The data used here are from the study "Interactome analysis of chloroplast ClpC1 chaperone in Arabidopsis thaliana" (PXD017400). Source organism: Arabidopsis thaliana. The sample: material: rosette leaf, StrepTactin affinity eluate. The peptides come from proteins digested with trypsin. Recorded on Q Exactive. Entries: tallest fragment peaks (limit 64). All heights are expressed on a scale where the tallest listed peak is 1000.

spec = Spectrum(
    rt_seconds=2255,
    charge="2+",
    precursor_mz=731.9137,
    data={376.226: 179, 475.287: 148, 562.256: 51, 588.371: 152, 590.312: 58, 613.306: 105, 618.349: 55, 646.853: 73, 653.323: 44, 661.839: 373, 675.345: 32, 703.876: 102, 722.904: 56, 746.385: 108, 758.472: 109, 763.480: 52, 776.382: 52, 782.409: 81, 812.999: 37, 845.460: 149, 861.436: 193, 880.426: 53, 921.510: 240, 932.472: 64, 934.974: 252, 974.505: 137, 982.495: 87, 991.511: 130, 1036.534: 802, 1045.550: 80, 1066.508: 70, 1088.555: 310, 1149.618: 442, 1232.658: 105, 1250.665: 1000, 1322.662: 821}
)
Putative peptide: VITLDM[Dioxidation]GLLVAGTK
Assignment confidence: 90%
PTMs: dioxidation on M6
Calculated monoisotopic mass: 1461.8113 Da
Intensity explained: 45%
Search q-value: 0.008
Interpreted peaks: 475.287 -> y5 | 588.371 -> y6 | 758.472 -> y8 | 921.510 -> y9 | 1036.534 -> y10 | 1149.618 -> y11 | 1250.665 -> y12 | 1232.658 -> y12-H2O | 722.904 -> prec-H2O^2+